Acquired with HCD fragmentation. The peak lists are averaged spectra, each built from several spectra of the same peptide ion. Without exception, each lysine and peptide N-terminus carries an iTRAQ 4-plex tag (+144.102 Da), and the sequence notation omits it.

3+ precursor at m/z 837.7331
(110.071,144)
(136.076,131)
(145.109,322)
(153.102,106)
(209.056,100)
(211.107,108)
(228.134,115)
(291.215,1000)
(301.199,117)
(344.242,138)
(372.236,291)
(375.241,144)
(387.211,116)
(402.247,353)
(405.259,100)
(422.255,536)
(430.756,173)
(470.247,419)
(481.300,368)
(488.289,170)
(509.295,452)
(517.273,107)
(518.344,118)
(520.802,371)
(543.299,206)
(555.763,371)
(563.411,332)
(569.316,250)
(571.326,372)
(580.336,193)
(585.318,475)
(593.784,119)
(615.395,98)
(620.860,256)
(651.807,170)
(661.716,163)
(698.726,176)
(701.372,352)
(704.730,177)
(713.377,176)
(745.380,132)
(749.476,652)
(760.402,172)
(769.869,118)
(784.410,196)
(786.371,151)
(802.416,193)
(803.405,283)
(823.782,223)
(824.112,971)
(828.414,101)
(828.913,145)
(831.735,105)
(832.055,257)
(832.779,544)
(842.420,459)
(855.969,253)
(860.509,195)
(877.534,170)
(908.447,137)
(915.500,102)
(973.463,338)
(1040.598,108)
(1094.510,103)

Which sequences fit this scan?
NQTVNTLNENEHMEQYMK, very strong, 99%

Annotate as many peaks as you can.
- y1, 291.215
- y2, 422.255
- y3, 585.318
- y5, 842.420
- b3-H2O, 470.247
- y7++, 555.763
- b5, 701.372
- y6, 973.463
- whole tag, 145.109
- precursor-NH3+++, 832.055
- b4-H2O, 569.316
- b6-H2O, 784.410
- b6, 802.416
- y4, 713.377
- Imm-H, 110.071
- Imm-Y, 136.076
- b12++, 769.869
- b2, 387.211
- precursor-H2O+++, 831.735
- b7, 915.500

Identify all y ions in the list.
y1, y2, y3, y4, y5, y6 and y7.

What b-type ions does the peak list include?
b2, b5, b6, b7 and b12.